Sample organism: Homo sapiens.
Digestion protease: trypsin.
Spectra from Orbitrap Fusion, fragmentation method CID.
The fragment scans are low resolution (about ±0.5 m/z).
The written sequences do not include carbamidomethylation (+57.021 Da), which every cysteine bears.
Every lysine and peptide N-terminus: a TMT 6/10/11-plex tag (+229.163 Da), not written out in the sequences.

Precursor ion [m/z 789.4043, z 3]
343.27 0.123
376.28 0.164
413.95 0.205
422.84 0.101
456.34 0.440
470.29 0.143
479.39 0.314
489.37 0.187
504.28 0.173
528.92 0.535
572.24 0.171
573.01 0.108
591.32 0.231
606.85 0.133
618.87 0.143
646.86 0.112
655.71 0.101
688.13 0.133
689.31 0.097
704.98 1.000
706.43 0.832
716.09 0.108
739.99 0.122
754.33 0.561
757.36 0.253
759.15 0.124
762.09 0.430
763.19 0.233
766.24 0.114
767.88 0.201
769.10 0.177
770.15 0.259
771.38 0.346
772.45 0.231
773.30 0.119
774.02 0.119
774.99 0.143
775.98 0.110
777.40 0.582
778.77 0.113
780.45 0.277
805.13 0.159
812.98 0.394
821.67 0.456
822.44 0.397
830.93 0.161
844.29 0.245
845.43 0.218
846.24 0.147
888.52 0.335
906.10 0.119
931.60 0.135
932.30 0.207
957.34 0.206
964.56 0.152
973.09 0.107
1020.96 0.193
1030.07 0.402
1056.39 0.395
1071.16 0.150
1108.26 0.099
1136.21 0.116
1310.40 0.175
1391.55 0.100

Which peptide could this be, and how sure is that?
  ILPGSM(+15.99)IVSSDDTVDSTIDR (0.98)

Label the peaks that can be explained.
343.27 -> b_1, 456.34 -> b_2, 479.39 -> b_7++, 504.28 -> y_4, 528.92 -> b_8++, 591.32 -> y_5, 606.85 -> b_10-H2O++, 655.71 -> y_12++, 704.98 -> y_13++, 706.43 -> y_6, 762.09 -> y_14++, 805.13 -> y_7, 830.93 -> b_14++, 844.29 -> b_6, 888.52 -> b_15++, 932.30 -> b_16++, 957.34 -> b_7, 1030.07 -> b_18-H2O++, 1056.39 -> b_8, 1310.40 -> y_12

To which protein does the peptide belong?
Lariat debranching enzyme (DBR1, Q9UK59), residues 470 to 489.

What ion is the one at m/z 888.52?
Assignment for m/z 888.52: b_15++, i.e. the first 15 residues (ILPGSMIVSSDDTVD), charge 2+.